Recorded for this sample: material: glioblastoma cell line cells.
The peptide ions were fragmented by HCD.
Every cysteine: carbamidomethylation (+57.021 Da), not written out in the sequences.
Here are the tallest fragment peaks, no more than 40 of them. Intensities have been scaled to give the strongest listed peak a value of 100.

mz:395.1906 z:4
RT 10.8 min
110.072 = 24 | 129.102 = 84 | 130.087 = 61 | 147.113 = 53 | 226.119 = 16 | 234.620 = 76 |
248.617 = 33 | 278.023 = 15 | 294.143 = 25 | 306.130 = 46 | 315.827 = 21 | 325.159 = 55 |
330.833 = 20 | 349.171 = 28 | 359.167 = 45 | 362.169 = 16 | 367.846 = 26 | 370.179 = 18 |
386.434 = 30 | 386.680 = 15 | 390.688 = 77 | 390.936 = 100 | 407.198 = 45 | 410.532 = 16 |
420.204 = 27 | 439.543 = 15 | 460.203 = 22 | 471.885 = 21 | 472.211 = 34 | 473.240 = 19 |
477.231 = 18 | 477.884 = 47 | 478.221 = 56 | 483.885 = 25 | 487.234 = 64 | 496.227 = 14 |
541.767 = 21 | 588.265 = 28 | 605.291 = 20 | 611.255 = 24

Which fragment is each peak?
147.113 -> y1; 349.171 -> y3; 477.231 -> y4; 605.291 -> y5; 420.204 -> y7(2+); 541.767 -> y9(2+); 407.198 -> y10(3+); 359.167 -> b3; 496.227 -> b4; 248.617 -> b4(2+); 611.255 -> b5; 306.130 -> b5(2+); 370.179 -> b6(2+); 487.234 -> b8(2+); 325.159 -> b8(3+); 367.846 -> b9(3+); 410.532 -> b10(3+); 439.543 -> b11(3+); 477.884 -> b12(3+); 129.102 -> y1-18; 130.087 -> y1-17; 460.203 -> y4-17; 588.265 -> y5-17; 294.143 -> y5-18(2+); 478.221 -> b4-18; 390.688 -> precursor-18(4+); 390.936 -> precursor-17(4+); 110.072 -> imm(H)

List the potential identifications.
SRDHDKPHQQSDK - 99%

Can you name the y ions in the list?
y1, y3, y4, y5, y7, y9 and y10.

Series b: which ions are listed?
b3, b4, b5, b6, b8, b9, b10, b11 and b12.

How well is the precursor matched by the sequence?
Against the calculated m/z of 395.1908, the error is -0.6 ppm.

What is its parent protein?
Zinc finger CCCH domain-containing protein 4 (ZC3H4, Q9UPT8), residues 378 to 390.